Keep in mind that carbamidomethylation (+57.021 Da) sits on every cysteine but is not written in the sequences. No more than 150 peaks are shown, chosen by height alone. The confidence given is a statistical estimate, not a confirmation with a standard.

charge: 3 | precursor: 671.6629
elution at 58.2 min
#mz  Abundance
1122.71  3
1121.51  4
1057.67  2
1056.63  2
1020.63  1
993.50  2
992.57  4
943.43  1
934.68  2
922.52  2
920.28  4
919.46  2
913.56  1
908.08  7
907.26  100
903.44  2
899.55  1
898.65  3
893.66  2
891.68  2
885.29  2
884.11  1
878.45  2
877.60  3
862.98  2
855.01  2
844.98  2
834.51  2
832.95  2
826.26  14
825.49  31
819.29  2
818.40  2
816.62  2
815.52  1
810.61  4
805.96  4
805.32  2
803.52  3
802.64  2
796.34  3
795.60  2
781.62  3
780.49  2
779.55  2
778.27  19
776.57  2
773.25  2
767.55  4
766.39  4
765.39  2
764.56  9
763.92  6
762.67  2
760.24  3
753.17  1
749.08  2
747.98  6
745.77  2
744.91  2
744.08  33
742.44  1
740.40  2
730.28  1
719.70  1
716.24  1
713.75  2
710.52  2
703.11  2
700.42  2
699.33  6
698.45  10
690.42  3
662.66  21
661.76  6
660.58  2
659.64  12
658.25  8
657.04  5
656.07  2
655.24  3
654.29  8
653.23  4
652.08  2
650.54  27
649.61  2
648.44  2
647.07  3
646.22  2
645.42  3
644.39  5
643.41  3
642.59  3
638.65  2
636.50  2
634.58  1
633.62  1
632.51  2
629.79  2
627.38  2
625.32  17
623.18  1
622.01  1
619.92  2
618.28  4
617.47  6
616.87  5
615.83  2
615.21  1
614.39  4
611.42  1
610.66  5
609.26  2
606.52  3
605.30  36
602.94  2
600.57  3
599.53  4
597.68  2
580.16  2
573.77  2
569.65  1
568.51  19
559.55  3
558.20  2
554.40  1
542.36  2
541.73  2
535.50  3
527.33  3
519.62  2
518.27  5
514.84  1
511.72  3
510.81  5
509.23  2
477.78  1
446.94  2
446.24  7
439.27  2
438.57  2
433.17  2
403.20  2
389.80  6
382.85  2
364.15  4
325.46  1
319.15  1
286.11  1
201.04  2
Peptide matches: {"HRLQNEIEDLM(+15.99)VDVER isolated at M+1": 0.20, "HRLQN(+0.98)EIEDLM(+15.99)VDVER": 0.10}
Deamidation and a 13C precursor both add about 1 Da.
Fragment matches, assuming the first: 778.27 is b6, 568.51 is b9(2+), 698.45 is b11(2+), 764.56 is y6, 617.47 is y5, 992.57 is y8, 1121.51 is y9, 877.60 is y7, 1122.71 is y9 isotope, 403.20 is y3, 765.39 is y6 isotope, 878.45 is y7 isotope, 993.50 is y8 isotope

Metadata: The analysed material came from Mus musculus. Sample details: strain: C57BL/6J; material: soleus muscle; treatment: hindlimb unloading. Enzymatic digestion was performed using trypsin. Mass spectrometer: LTQ Orbitrap Elite. Expect fragment mass errors of up to 0.5 m/z.